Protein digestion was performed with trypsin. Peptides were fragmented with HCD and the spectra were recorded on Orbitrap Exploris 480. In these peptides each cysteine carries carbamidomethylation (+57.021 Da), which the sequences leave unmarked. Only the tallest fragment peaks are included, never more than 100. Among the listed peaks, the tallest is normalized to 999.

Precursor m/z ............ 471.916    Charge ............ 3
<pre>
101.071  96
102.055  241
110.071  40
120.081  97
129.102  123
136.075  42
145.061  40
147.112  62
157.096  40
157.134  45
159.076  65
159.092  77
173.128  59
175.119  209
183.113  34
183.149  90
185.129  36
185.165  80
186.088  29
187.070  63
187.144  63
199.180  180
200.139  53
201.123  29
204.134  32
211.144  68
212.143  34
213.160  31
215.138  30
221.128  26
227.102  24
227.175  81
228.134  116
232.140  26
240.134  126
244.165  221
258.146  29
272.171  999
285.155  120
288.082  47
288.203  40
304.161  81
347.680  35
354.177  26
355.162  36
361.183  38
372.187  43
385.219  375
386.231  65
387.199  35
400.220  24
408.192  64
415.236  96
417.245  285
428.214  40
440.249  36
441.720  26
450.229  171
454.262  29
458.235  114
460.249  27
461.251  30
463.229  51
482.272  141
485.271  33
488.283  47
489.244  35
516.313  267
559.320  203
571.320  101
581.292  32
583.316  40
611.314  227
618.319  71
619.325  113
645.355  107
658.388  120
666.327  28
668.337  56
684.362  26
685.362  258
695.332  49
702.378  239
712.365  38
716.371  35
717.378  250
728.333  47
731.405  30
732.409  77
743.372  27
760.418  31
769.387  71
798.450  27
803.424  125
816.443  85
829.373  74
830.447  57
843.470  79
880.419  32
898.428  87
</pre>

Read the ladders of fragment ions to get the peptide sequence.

The precursor ion (m/z 471.916, charge 3+) has a neutral mass of 1412.726 Da.

Reading from the C-terminal end, the y series starts at water plus a proton (19.018):
y1 175.119: +156.101 = R
y2 304.161: +129.042 = E
y3 417.245: +113.084 = L/I
y4 516.313: +99.068 = V
y5 645.355: +129.042 = E
y6 702.378: +57.023 = G
y7 803.424: +101.046 = T
What is left from the last y ion to MH+: 610.31 = a gap, left open

For the b series, read from the N-terminus and start from a proton (1.007):
b? 385.219: +384.212 = a gap, left open
b? 482.272: +97.053 = P
b? 611.314: +129.042 = E
b? 712.365: +101.051 = T
b? 769.387: +57.022 = G
b? 898.428: +129.041 = E

What the steps support is [384.212 Da]PETGEVLER; they leave the rest open. Each L may be isoleucine.

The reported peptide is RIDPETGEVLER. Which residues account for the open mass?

RID accounts for the 384.212 gap (calc. 384.212).
The peptide's calculated mass is 1412.726 Da.

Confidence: 99%
Peak labels: y1 175.119 | y2 304.161 | y3 417.245 | y4 516.313 | y5 645.355 | y6 702.378 | y7 803.424 | b3 385.219 | b4 482.272 | b5 611.314 | b6 712.365 | b7 769.387 | b8 898.428 | y3-NH3 400.220 | y6-H2O 684.362 | b6-NH3 695.332 | b6-H2O++ 347.680 | b8-H2O 880.419 | a5 583.316 | imm E 102.055
Probably mixed in: GSINLADPR/2 at m/z 471.75, with b2 145.061 | b3 258.146 | y2 272.171 | b4 372.187 | y3 387.199 | y4 458.235 | b5 485.271 | y5 571.320 | y6 685.362 | y7 798.450